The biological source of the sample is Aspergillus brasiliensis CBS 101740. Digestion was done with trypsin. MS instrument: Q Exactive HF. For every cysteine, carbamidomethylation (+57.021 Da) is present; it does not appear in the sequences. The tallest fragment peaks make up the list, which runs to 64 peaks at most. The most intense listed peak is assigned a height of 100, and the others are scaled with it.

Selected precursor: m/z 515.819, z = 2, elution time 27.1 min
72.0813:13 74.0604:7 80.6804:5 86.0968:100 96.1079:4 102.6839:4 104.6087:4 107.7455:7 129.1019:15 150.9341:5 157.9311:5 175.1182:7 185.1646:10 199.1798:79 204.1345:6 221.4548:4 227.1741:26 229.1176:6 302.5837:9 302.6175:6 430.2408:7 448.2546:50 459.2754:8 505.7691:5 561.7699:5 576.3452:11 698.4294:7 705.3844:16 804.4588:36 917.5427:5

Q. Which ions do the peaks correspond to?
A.
  204.13 y2 +GK
  448.25 y4 +PF
  576.35 y5 +K
  705.38 y6 +E
  804.46 y7 +V
  917.54 y8 +I
  459.28 y8^2+
  227.17 b2 +II
  129.10 y1-H2O
  430.24 y4-H2O
  199.18 a2
  229.12 int VE
  72.08 imm(V)
  86.10 imm(L/I)

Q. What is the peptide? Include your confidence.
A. IIVEKPFGK
Confidence: 99%

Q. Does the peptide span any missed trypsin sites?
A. No missed sites.

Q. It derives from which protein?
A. Glucose-6-phosphate 1-dehydrogenase (ASPBRDRAFT_37954, A0A1L9UVB2), residues 144 to 152.

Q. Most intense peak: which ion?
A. Peak at m/z 86.0968, assigned imm(L/I): the immonium ion of leucine or isoleucine.

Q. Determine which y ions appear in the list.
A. y2, y4, y5, y6, y7 and y8.